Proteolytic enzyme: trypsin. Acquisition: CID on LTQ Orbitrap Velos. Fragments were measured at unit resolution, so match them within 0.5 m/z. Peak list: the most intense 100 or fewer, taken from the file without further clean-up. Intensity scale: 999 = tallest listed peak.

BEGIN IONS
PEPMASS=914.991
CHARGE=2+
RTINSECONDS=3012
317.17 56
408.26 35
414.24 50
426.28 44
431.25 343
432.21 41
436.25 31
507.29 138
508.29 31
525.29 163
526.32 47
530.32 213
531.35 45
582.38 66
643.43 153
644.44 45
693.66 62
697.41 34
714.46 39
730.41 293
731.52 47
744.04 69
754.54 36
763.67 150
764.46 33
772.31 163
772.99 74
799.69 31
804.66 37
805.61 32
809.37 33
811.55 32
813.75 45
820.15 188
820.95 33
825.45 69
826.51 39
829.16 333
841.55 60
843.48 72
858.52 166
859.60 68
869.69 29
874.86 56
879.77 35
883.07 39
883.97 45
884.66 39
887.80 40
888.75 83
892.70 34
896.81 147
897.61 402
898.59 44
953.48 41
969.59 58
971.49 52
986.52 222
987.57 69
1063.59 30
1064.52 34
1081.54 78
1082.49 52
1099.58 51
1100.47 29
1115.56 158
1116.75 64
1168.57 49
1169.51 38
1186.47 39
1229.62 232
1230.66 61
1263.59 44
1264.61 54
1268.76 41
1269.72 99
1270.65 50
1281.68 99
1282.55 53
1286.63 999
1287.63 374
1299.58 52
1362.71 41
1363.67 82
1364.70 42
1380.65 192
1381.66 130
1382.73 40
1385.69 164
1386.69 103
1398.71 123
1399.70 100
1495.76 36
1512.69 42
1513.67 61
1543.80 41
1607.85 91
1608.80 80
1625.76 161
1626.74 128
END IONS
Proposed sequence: ATIGTVGNEQQSLVNLGK 99%
Elemental formula: C77H133N23O28
Theoretical neutral mass: 1827.9690 Da
Assignments:
mz,ion
317.17,y3
414.24,y4-NH3
426.28,b5-H2O
431.25,y4
432.21,y4 isotope
525.29,b6-H2O
526.32,b6-H2O isotope
530.32,y5
531.35,y5 isotope
582.38,b7-H2O
643.43,y6
644.44,y6 isotope
697.41,b8-NH3
714.46,b8
730.41,y7
731.52,y7 isotope
772.31,y15++
820.15,y16-H2O++
825.45,b9-H2O
829.16,y16++
843.48,b9
858.52,y8
859.60,y8 isotope
953.48,b10-H2O
969.59,y9-NH3
971.49,b10
986.52,y9
987.57,y9 isotope
1081.54,b11-H2O
1099.58,b11
1100.47,b11 isotope
1115.56,y10
1116.75,y10 isotope
1168.57,b12-H2O
1186.47,b12
1229.62,y11
1230.66,y11 isotope
1281.68,b13-H2O
1286.63,y12
1287.63,y12 isotope
1299.58,b13
1380.65,b14-H2O
1385.69,y13
1386.69,y13 isotope
1398.71,b14
1399.70,b14 isotope
1495.76,b15-NH3
1512.69,b15
1543.80,y15
1607.85,b16-H2O
1625.76,b16
1626.74,b16 isotope